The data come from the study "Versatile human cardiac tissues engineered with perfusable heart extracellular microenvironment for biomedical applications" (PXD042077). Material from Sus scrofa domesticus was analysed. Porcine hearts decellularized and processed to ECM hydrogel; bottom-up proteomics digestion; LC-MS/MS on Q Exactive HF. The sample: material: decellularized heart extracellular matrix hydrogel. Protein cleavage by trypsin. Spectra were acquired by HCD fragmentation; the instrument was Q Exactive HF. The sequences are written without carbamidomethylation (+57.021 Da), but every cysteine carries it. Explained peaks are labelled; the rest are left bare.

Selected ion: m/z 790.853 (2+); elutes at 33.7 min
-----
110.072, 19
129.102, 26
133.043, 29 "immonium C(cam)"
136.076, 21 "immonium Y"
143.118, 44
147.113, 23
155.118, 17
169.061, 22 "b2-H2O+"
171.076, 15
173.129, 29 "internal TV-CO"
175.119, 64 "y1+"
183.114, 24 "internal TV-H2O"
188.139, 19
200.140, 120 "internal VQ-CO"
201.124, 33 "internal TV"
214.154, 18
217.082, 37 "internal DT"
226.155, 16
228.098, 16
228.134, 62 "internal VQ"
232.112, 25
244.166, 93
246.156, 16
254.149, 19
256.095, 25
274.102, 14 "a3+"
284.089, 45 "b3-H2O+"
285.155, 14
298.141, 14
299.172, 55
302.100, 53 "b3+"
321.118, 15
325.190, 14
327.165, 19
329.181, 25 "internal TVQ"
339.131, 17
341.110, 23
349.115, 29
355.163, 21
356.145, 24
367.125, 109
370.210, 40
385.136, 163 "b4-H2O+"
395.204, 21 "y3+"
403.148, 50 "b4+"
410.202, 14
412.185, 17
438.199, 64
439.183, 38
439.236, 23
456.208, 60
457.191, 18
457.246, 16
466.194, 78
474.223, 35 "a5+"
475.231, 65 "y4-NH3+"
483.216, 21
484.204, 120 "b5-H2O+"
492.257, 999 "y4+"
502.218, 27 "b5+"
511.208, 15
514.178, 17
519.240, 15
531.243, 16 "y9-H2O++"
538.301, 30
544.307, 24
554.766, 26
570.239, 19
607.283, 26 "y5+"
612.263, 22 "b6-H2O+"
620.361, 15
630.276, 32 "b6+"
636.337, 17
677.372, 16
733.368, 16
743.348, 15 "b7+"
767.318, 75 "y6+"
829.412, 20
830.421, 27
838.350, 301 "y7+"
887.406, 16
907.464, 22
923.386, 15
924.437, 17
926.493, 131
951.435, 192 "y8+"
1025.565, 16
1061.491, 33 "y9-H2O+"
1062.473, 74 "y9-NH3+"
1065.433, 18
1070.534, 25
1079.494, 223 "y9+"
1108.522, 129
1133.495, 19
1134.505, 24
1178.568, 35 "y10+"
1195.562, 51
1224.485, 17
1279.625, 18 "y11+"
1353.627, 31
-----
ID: EGDTVQIACDPGYR
Estimated probability: 0.99
Not ruled out: none found
PTMs: only the fixed ones | Chemical formula: C65H101N19O25S | Intensity explained: 62% | Cleavages seen: 10 of 13 | Protein: Sushi domain-containing protein (A0A8D1Z724) | Protein positions: 118-131 | Measured neutral mass: 1579.691 Da | Order not fixed by the main ion series: E1-D3, G12-Y13